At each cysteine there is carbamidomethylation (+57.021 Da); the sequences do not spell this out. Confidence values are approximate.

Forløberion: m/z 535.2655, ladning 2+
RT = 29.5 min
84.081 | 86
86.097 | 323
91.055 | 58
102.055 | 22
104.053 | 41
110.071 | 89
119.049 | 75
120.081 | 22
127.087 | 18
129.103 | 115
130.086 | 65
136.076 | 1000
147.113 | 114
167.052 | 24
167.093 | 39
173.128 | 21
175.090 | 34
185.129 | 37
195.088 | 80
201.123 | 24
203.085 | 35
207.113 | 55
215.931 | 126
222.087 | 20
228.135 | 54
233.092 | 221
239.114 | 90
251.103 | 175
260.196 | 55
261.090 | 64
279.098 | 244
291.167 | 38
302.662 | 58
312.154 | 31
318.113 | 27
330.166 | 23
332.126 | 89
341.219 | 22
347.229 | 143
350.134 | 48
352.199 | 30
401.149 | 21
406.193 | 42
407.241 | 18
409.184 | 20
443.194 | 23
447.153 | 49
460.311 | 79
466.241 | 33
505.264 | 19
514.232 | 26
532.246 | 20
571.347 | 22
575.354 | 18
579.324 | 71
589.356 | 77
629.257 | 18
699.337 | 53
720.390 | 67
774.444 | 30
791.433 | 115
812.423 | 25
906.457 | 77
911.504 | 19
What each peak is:
m/z 147.113: y1 +K
m/z 260.196: y2 +L
m/z 347.229: y3 +S
m/z 460.311: y4 +I
m/z 589.356: y5 +E
m/z 720.390: y6 +M
m/z 791.433: y7 +A
m/z 906.457: y8 +D
m/z 279.098: b2 +YD
m/z 350.134: b3 +A
m/z 129.103: y1-H2O
m/z 130.086: y1-NH3
m/z 571.347: y5-H2O
m/z 261.090: b2-H2O
m/z 332.126: b3-H2O
m/z 251.103: a2
m/z 173.128: internal-IS-CO
m/z 175.090: internal-AM-CO
m/z 201.123: internal-IS
m/z 203.085: internal-AM
m/z 312.154: internal-EIS-H2O
m/z 318.113: internal-DAM
m/z 330.166: internal-EIS
m/z 447.153: internal-DAME
m/z 84.081: Imm-K-NH3
m/z 86.097: Imm-L/I
m/z 102.055: Imm-E
m/z 104.053: Imm-M
m/z 136.076: Imm-Y
Matches:
1. YDAMEISLK (0.99)
Mods: none; Theoretical neutral mass: 1068.5161 Da; Backbone bonds with an ion: 8 of 8; Protein's organism: Echinococcus multilocularis; Precursor neutral mass: 1068.516 Da; Stretches of unproven order: none
Probable co-eluting peptide: THINLIVIGHVDSGK (3+), giving b2 239.114, y3 291.167, b3 352.199, y4 406.193, b4 466.241, y5 505.264, b5 579.324, y7 699.337, y8 812.423

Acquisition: Organism: Echinococcus multilocularis. Protein cleavage by trypsin. MS2 fragmentation method: HCD.